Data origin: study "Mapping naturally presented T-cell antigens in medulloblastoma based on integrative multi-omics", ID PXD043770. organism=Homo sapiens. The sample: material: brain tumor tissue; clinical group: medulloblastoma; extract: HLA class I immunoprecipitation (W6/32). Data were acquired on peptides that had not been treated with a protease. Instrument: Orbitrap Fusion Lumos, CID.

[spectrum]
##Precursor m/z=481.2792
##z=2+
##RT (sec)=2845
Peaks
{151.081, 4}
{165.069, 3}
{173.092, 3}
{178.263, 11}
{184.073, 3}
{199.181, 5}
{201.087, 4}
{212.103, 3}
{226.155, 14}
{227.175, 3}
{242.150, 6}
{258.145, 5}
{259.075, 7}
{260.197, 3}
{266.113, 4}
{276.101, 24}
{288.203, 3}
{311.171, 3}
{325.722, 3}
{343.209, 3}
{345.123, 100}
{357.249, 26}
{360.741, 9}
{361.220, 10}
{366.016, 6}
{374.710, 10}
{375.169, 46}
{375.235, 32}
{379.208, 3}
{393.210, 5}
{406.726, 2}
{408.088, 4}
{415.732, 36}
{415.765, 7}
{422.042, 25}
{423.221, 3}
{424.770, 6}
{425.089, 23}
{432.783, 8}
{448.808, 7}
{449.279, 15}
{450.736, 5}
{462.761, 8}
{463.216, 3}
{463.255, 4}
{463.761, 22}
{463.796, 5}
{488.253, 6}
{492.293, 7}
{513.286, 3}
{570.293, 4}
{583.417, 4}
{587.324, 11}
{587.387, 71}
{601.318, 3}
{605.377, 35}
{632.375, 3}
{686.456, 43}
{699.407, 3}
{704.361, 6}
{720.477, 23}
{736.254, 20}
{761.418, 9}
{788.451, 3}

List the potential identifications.
M[+15.9949]QVLVSRI, secure, 99%

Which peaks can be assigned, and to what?
y2: 288.203
y3: 375.235
y5: 587.387
y6: 686.456
b2: 276.101
b3: 375.169
b4: 488.253
b5: 587.324
b7++: 415.732
b2-CH4SO: 212.103
b2-NH3: 259.075
b3-CH4SO: 311.171
b5-NH3: 570.293
b7-H2O++: 406.726
p-CH4SO++: 449.279
int. VSR: 343.209
Likely interfering peptide: AEEFKVPAA, charge 2, m/z 481.25; its peaks: b2 201.087, y3 258.145, y6 632.375, b6 704.361, y7 761.418